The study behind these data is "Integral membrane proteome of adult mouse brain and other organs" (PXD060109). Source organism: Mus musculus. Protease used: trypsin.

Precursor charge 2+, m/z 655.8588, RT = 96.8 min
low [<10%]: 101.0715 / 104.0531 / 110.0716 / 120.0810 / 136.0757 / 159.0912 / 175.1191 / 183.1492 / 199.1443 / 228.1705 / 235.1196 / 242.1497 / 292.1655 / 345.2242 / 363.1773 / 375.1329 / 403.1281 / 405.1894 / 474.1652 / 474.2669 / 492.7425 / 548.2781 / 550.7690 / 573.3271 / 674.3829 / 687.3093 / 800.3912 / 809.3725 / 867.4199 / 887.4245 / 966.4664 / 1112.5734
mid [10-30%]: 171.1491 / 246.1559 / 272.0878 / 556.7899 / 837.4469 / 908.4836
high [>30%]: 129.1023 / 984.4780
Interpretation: VVKPSLYYDAR
Confidence: very high, 99%
Close rivals: none in contention
Modifications: none | Theoretical neutral mass: 1309.7030 Da | Explained intensity: 47% | Backbone bonds with an ion: 7 of 10 | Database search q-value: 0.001 | Taxon: Mus musculus | Observed mass: 1309.703 Da | Termini: one end was not made by the enzyme | Order taken from the database: Y7-D9
Assignments: y1+ (175.1191), y2+ (246.1559), y5+ (687.3093), y6+ (800.3912), y7+ (887.4245), y8+ (984.4780), y8++ (492.7425), y9+ (1112.5734), y9++ (556.7899), b2+ (199.1443), y8-H2O+ (966.4664), y9-NH3++ (548.2781), a2+ (171.1491), int. VK (228.1705), Y immonium (136.0757)